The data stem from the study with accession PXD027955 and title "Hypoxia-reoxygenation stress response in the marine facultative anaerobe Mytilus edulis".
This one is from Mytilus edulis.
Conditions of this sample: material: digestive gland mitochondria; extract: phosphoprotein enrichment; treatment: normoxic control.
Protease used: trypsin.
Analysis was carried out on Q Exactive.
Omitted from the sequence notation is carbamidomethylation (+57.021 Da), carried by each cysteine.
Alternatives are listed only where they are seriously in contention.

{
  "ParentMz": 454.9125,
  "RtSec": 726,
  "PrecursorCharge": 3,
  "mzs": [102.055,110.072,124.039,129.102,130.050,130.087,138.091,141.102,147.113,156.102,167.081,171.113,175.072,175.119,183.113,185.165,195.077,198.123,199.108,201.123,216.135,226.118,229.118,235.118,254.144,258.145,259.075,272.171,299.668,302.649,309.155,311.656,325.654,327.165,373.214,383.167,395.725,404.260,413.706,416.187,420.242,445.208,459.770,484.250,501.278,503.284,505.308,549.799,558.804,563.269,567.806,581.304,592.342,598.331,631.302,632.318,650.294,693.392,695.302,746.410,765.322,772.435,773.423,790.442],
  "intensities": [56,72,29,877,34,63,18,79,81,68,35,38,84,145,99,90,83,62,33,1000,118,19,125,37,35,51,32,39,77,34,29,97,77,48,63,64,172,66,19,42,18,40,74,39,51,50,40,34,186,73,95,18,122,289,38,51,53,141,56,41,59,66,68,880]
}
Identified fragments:
* 175.119 = y1 +R
* 404.260 = y3 +TK
* 505.308 = y4 +T
* 592.342 = y5 +S
* 693.392 = y6 +T
* 790.442 = y7 +P
* 395.725 = y7^2
* 459.770 = y8^2 +K
* 503.284 = y9^2 +S
* 567.806 = y10^2 +E
* 229.118 = b2 +DL
* 772.435 = y7-H2O
* 773.423 = y7-NH3
* 558.804 = y10-H2O^2
* 327.165 = b6-NH3^2
* 201.123 = a2
* 171.113 = int. PT-CO
* 198.123 = int. SK-H2O
* 199.108 = int. PT
* 216.135 = int. SK
* 102.055 = imm(E)
Proposed peptide: DLESKPTSTTKR
Confidence: 99%
Could also be: nothing close
Molecular formula: C56H99N17O22
Calculated mass: 1361.7151 Da
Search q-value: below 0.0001
Protein match: Microtubule-associated protein futsch,Electromotor neuron-associated protein 2 (MEDL_48354, A0A8S3TQ29)
Residues: 482-493
Residues whose order the peaks leave open: D1-L2, T10-K11